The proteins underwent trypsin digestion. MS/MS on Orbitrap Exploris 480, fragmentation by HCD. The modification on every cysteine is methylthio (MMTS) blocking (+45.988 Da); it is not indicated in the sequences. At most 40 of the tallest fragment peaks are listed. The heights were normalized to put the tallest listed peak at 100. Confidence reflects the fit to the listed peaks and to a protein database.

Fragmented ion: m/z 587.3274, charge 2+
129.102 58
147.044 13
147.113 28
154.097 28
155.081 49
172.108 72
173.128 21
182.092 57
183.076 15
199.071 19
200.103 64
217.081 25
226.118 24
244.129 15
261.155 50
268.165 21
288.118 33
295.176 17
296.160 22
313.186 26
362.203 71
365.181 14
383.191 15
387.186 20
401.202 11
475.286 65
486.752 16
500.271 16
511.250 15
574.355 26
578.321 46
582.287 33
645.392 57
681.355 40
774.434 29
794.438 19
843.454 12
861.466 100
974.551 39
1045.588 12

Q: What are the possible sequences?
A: QAISEAVLTNK
Conf.: almost certain

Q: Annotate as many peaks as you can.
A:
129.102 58 y_1-H2O
147.044 13 none
147.113 28 y_1
154.097 28 none
155.081 49 none
172.108 72 a_2
173.128 21 none
182.092 57 b_2-H2O
183.076 15 b_2-NH3
199.071 19 internal SE-H2O
200.103 64 b_2
217.081 25 internal SE
226.118 24 none
244.129 15 y_2-NH3
261.155 50 y_2
268.165 21 none
288.118 33 internal SEA
295.176 17 b_3-H2O
296.160 22 b_3-NH3
313.186 26 b_3
362.203 71 y_3
365.181 14 none
383.191 15 b_4-NH3
387.186 20 internal SEAV
401.202 11 internal AISE
475.286 65 y_4
486.752 16 none
500.271 16 none
511.250 15 b_5-H2O
574.355 26 y_5
578.321 46 parent-H2O²⁺
582.287 33 b_6-H2O
645.392 57 y_6
681.355 40 b_7-H2O
774.434 29 y_7
794.438 19 b_8-H2O
843.454 12 y_8-H2O
861.466 100 y_8
974.551 39 y_9
1045.588 12 y_10